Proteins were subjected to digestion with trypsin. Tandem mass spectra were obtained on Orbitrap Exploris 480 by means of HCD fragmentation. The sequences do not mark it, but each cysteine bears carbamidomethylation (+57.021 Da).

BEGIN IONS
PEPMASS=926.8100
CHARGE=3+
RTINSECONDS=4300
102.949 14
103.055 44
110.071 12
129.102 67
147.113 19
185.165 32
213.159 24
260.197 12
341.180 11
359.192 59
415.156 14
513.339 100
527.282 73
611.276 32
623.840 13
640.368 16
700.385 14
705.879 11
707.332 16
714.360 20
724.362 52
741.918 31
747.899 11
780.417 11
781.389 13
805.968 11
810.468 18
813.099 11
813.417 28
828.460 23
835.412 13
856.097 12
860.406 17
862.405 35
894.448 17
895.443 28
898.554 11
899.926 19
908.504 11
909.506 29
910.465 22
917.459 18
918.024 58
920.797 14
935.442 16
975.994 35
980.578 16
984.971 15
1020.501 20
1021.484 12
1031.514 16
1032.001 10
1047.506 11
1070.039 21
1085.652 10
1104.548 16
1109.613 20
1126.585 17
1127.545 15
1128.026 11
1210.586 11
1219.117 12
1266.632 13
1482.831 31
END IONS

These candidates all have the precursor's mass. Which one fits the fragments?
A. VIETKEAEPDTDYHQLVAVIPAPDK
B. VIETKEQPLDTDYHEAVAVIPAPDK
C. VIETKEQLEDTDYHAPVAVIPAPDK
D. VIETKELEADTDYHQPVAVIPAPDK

B.

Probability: 99%
What each peak is: {"immonium H": 110.071, "y1-H2O": 129.102, "y1": 147.113, "a2": 185.165, "b2": 213.159, "y3-H2O": 341.180, "y3": 359.192, "y5": 527.282, "y12^2+": 623.840, "y6": 640.368, "b6": 700.385, "y8": 810.468, "y15^2+": 813.417, "b7": 828.460, "b14^2+": 835.412, "y23^3+": 856.097, "y16-NH3^2+": 862.405, "b15^2+": 899.926, "parent-H2O^3+": 920.797, "b16^2+": 935.442, "y18^2+": 975.994, "y10": 980.578, "b17^2+": 984.971, "b18^2+": 1020.501, "y19-NH3^2+": 1031.514, "b19^2+": 1070.039, "y20^2+": 1104.548, "y11": 1109.613, "b20^2+": 1126.585, "y22-NH3^2+": 1210.586, "y22^2+": 1219.117}